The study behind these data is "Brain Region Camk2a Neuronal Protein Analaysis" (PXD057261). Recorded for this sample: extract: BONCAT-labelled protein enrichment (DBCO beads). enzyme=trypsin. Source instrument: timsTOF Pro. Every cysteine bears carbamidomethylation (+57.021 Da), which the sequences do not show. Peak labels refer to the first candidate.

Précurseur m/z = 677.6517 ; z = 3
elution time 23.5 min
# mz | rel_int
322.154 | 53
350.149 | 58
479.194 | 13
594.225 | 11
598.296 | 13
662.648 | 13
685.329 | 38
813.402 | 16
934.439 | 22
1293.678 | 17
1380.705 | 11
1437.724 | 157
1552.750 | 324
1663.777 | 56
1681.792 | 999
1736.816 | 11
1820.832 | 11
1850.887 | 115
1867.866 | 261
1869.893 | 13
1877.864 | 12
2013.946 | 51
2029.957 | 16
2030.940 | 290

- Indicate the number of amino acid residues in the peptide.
  The peptide has 16 residues.

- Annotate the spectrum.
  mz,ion
322.154,a2
350.149,b2
479.194,b3
594.225,b4
598.296,y4
685.329,y5
813.402,y6
934.439,y15^2
1293.678,y10
1380.705,y11
1437.724,y12
1552.750,y13
1663.777,y14-H2O
1681.792,y14
1867.866,y15
2030.940,prec

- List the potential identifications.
  YWEDGSRPNLQSFFER
How sure: almost certain

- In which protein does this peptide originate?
  Ganglioside-induced differentiation-associated protein 1-like 1 (Gdap1l1, Q8VE33), residues 292 to 307.